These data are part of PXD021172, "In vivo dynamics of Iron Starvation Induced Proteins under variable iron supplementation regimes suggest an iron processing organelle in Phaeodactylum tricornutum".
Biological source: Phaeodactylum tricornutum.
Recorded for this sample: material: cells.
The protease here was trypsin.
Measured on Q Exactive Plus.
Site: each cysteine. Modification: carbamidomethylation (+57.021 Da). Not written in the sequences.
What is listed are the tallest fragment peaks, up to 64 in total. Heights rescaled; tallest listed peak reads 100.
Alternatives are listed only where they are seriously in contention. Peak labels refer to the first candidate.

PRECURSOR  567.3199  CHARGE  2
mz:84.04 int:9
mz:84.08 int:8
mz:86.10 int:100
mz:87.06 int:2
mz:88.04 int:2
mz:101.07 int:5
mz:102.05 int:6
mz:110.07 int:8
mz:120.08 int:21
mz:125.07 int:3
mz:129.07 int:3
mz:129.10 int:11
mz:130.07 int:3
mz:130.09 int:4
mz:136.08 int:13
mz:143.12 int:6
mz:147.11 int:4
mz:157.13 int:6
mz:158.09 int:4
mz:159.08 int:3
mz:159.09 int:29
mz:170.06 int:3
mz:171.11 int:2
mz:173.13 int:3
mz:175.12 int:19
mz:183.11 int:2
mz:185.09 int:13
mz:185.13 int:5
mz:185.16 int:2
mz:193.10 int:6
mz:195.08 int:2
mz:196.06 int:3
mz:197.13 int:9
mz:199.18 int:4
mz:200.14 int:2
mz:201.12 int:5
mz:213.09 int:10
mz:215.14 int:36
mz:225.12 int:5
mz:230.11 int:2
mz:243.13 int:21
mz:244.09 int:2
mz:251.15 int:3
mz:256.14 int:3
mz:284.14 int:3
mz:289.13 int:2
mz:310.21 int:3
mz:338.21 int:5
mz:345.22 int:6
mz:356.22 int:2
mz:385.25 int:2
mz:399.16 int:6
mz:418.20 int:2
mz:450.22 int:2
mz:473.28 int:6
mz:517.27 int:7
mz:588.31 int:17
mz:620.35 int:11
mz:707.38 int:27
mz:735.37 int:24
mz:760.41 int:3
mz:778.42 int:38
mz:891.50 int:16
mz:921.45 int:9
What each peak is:
  84.04 imm. E-H2O
  86.10 imm. L/I
  101.07 imm. Q
  102.05 a(1)
  120.08 imm. F
  143.12 internal GL-CO
  157.13 internal IA-CO
  158.09 y(1)-NH3
  159.08 internal AS
  171.11 internal GL
  175.12 y(1)
  185.13 internal IA
  215.14 a(2)
  225.12 b(2)-H2O
  243.13 b(2)
  338.21 b(3)-H2O
  345.22 y(3)
  356.22 b(3)
  473.28 y(4)
  620.35 y(5)
  707.38 y(6)
  760.41 y(7)-H2O
  778.42 y(7)
  891.50 y(8)
Peptide matches:
- ELIASFQGLR (99%)
Chemical formula: C51H84N14O15; Monoisotopic mass: 1132.6241 Da; Precursor error: +1.0 ppm; Explained intensity: 60%; Bonds covered: 7 of 9; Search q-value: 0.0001; From protein: magnesium chelatase (CHLH, B5Y3F4); Location: 696-705; Species: Phaeodactylum tricornutum; Observed mass: 1132.625 Da; Stretches of unproven order: E1-L2, G8-L9